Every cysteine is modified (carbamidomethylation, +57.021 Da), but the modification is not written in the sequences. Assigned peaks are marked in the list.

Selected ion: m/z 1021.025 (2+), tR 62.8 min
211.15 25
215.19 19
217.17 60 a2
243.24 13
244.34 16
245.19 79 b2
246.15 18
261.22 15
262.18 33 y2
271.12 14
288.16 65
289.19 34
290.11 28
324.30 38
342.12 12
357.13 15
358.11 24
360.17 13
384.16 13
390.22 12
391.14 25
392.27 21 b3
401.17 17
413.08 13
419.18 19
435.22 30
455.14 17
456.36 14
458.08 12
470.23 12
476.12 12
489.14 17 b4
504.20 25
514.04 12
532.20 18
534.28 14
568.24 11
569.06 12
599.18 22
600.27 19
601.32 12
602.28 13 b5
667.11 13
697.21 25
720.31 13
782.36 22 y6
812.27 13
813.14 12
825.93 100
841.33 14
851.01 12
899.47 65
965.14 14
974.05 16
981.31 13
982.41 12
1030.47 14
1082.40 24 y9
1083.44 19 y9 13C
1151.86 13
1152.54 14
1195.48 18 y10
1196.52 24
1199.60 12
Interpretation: LMFPILMLTAKDEEFDK (confident)
PTMs: none
Intensity explained: 22%
Bond coverage: 8 of 16
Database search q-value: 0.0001
Species: Bacillus subtilis
Neutral mass: 2040.035 Da
Residues the ladder does not order: L1-M2, L6-M7, T9-K11, D12-F15, D16-K17

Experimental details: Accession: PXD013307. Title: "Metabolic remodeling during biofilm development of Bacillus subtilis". Origin (species): Bacillus subtilis subsp. subtilis NCIB 3610 = ATCC 6051 = DSM 10. The digesting enzyme was trypsin. Fragmentation | HCD. MS2 resolution: low (0.5 m/z tolerance).